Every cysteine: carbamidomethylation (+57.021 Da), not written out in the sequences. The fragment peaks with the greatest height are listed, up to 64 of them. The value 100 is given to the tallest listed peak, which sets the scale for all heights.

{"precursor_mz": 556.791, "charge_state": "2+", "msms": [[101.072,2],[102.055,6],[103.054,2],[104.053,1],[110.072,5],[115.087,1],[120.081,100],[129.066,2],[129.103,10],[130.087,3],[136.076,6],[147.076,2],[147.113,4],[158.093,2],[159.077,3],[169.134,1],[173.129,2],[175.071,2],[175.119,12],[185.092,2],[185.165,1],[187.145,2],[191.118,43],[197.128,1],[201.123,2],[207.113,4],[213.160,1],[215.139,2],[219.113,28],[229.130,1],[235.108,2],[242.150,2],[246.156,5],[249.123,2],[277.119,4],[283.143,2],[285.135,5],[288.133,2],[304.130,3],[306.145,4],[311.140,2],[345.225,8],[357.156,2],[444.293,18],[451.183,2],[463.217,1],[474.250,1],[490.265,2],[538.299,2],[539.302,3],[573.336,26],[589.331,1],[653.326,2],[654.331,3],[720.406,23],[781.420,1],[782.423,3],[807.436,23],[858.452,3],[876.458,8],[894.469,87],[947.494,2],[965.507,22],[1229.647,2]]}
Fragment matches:
175.119  y1 +R
246.156  y2 +A
345.225  y3 +V
444.293  y4 +V
573.336  y5 +E
720.406  y6 +F
807.436  y7 +S
894.469  y8 +S
965.507  y9 +A
219.113  b2 +FA
306.145  b3 +S
158.093  y1-NH3
229.130  y2-NH3
876.458  y8-H2O
947.494  y9-H2O
474.250  y9-H2O++
288.133  b3-H2O
191.118  a2
147.076  internal SS-CO
159.077  internal AS
175.071  internal SS
207.113  internal SF-CO
235.108  internal SF
249.123  internal FE-CO
277.119  internal FE
451.183  internal SSFE
463.217  internal SFEV
102.055  immonium E
120.081  immonium F
Likeliest peptide: FASSFEVVAR
Match confidence: 99%
Modified residues: none
Molecular formula: C51H77N13O15
Theoretical neutral mass: 1111.5662 Da
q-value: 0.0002
Species: Trypanosoma brucei
Precursor neutral mass: 1111.567 Da
Order taken from the database: none

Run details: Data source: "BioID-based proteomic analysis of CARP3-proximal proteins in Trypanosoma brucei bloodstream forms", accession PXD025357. Sample origin: Trypanosoma brucei. Cleavage enzyme: trypsin. MS instrument: Q Exactive. Note that fragments of known charge are reported as if singly charged.